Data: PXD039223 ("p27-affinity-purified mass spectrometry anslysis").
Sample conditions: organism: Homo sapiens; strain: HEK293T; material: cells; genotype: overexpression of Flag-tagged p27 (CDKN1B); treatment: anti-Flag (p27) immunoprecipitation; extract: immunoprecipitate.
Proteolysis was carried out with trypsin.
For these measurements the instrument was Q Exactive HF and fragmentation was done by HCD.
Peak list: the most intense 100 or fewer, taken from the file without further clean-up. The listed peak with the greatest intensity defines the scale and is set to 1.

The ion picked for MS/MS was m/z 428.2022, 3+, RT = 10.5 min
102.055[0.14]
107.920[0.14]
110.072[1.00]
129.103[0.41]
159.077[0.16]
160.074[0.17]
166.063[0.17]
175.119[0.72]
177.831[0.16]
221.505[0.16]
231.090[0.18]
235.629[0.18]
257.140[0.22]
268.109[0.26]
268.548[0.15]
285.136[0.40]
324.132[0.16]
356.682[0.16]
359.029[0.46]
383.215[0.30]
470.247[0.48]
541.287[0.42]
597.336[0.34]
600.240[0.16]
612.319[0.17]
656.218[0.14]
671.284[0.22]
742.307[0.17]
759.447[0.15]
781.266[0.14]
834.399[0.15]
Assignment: FHGEEAAASAHR (99%)
Modifications: none
Elemental formula: C54H79N19O18
Monoisotopic mass: 1281.5850 Da
Error: -0.2 ppm
Explained intensity: 60%
Bond coverage: 7 of 11
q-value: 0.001
Observed mass: 1281.585 Da
Assigned peaks:
ion	m/z
E immonium	102.055
H immonium	110.072
internal AS	159.077
y1	175.119
y4++	235.629
a2	257.140
b2	285.136
internal HGE	324.132
y3	383.215
y4	470.247
y5	541.287
b5	600.240
y6	612.319
b6	671.284
b7	742.307